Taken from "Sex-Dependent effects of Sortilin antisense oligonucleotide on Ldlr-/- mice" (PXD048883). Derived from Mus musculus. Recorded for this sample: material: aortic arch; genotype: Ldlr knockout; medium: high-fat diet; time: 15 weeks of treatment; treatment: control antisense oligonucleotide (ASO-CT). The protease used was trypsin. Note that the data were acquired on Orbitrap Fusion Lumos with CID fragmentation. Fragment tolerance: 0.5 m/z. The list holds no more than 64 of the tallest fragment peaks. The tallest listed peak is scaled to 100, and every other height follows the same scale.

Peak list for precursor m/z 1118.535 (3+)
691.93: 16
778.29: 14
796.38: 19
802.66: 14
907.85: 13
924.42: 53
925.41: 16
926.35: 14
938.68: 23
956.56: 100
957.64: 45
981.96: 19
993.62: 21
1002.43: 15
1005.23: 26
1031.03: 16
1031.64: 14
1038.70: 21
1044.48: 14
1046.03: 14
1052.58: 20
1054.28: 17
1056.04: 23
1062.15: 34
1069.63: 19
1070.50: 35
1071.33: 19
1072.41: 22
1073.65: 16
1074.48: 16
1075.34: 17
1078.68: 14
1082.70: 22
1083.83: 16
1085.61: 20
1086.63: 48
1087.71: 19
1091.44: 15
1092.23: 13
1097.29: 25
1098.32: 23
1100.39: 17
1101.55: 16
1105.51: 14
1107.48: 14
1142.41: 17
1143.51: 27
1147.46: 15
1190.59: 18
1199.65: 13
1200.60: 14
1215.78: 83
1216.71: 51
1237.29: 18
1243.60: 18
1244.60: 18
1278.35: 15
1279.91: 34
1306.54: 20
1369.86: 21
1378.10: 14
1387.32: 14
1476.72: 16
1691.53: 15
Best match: SHDEITIQPGDIVM(ox)VDESQTGEPGWLGGELK [0.90]
Theoretical neutral mass: 3352.5769 Da
Matched intensity: 34%
Species: Mus musculus
Ions assigned: 956.56 [y9], 1215.78 [y23(2+)], 924.42 [b8], 957.64 [y9+i], 1279.91 [y24(2+)], 1056.04 [b19(2+)], 1369.86 [b25(2+)], 1085.61 [y10], 1306.54 [b12], 796.38 [b7], 1190.59 [b22-18(2+)], 1243.60 [y12], 925.41 [b8+i], 1199.65 [b22(2+)]